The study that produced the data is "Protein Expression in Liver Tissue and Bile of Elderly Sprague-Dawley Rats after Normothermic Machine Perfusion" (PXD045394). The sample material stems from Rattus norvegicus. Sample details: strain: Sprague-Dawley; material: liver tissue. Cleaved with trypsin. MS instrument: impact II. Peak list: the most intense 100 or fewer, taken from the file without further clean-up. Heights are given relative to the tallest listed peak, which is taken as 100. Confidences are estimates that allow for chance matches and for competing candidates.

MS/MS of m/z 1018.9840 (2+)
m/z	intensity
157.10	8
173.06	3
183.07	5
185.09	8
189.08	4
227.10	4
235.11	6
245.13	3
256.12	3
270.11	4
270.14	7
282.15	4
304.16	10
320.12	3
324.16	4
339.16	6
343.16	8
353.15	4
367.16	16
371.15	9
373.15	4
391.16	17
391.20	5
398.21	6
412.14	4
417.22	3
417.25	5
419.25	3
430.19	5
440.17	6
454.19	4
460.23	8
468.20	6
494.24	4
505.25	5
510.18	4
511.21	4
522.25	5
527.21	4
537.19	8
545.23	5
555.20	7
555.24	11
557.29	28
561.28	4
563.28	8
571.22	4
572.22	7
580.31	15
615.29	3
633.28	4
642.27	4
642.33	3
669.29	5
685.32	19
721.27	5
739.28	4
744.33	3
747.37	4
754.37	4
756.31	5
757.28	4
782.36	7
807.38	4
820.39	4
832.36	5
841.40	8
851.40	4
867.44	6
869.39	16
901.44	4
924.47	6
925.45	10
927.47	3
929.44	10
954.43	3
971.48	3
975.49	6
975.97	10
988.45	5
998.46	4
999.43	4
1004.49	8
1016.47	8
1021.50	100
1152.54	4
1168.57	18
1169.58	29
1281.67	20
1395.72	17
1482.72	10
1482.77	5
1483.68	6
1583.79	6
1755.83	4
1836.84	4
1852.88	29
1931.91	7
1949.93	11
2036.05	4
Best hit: SPPGDTSNLFPGTWYLER (confidence 0.99)
Modifications: none
Precursor mass error: -5.2 ppm
Bond coverage: 14 of 17
Taxon: Rattus norvegicus
Precursor neutral mass: 2035.953 Da
Peptide ends: one end was not made by the enzyme
Order not shown by the fragments: G4-D5, T13-W14, E17-R18
Peak labels:
- y(8), 1021.50
- y(16), 1852.88
- y(10), 1281.67
- y(9), 1168.57
- y(11), 1395.72
- b(9), 869.39
- y(4), 580.31
- b(6), 555.24
- y(17), 1949.93
- y(2), 304.16
- y(12), 1482.72
- internal PGDT, 371.15
- y(4)-NH3, 563.28
- b(2), 185.09
- b(10), 1016.47
- a(2), 157.10
- y(14)-NH3 2+, 841.40
- y(8)-NH3, 1004.49
- y(17)-H2O, 1931.91
- y(6), 867.44
- y(17) 2+, 975.49
- y(13), 1583.79
- y(7), 924.47
- y(3), 417.25
- b(8), 756.31
- b(3), 282.15
- b(10)-H2O, 998.46
- b(5), 454.19
- b(12)-H2O, 1152.54
- b(8)-NH3, 739.28
- b(9)-H2O, 851.40
- b(7), 642.27
- b(10)-NH3, 999.43
- internal PGD, 270.11
- y(15), 1755.83
- internal GD, 173.06
- internal FP, 245.13